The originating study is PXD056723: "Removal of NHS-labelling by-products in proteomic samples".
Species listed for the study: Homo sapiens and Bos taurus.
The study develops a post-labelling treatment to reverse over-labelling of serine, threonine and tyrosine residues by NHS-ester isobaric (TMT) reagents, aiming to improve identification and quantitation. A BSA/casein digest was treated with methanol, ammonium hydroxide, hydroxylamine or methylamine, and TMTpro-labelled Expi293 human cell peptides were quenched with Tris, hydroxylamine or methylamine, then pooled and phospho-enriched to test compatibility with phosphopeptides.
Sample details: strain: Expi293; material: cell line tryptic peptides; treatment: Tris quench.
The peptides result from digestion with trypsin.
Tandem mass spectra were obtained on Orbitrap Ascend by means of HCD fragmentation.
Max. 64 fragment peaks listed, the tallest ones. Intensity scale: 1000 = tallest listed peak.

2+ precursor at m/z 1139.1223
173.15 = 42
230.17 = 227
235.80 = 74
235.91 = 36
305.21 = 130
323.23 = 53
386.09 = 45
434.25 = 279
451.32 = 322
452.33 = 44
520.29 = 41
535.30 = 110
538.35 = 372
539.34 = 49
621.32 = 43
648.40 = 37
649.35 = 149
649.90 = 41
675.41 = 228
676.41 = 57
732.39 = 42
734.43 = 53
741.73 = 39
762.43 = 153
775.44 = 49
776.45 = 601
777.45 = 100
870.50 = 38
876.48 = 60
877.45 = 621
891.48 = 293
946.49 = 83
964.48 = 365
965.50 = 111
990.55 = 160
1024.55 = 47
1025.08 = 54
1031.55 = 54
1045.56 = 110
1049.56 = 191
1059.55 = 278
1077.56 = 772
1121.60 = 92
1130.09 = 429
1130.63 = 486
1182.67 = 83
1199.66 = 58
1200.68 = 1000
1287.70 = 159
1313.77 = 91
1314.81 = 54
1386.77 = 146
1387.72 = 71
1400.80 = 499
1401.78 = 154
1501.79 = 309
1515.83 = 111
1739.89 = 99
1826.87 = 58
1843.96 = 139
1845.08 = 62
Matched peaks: 451.32 (y1); 538.35 (y2); 675.41 (y3); 776.45 (y4); 891.48 (y5); 990.55 (y6); 1200.68 (y8); 1313.77 (y9); 1400.80 (y10); 1515.83 (y11); 434.25 (b1); 535.30 (b2); 649.35 (b3); 762.43 (b4); 877.45 (b5); 964.48 (b6); 1077.56 (b7); 1287.70 (b9); 1386.77 (b10); 1501.79 (b11); 1739.89 (b13); 1182.67 (y8-18); 648.40 (y9-18^2); 946.49 (b6-18); 1059.55 (b7-18); 734.43 (a4); 1130.63 (precursor-17^2); 305.21 (intact tag)
Best match: [TMTpro]-ETNLDSLPLVDTHSK[TMTpro] (0.99)
Mods: a TMTpro tag on the N-terminus and a TMTpro tag on K15 | Bond coverage: 13 of 14 | Neutral mass: 2276.230 Da